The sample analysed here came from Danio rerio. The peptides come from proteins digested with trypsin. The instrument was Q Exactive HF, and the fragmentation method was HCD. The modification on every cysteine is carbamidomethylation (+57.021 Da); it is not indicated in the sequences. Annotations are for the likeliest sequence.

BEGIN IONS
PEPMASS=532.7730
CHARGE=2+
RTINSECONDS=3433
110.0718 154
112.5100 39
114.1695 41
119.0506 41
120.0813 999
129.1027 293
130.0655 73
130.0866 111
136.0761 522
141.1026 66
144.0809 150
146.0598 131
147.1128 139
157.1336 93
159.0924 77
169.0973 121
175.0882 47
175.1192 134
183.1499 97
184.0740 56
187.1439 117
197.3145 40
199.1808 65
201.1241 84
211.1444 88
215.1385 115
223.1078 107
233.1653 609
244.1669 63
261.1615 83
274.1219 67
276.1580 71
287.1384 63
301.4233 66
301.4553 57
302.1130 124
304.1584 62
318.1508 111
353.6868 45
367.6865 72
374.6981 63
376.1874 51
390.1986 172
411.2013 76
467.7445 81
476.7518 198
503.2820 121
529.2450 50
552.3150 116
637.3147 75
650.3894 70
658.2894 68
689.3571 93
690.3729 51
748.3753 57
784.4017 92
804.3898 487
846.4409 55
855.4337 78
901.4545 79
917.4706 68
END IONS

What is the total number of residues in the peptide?
Residues: 8.

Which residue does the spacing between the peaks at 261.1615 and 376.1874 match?
The spacing comes out at 115.0259. That corresponds to aspartate (D), residue mass 115.0269.

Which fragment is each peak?
147.11 y1 +K | 276.16 y2 +E | 390.20 y3 +N | 503.28 y4 +I | 689.36 y5 +W | 804.39 y6 +D | 917.47 y7 +I | 261.16 b2 +FI | 376.19 b3 +D | 129.10 y1-H2O | 130.09 y1-NH3 | 233.17 a2 | 302.11 int(DW) | 529.25 int(DWIN) | 120.08 immonium F | 159.09 immonium W

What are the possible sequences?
{"FIDWINEK": "99%"}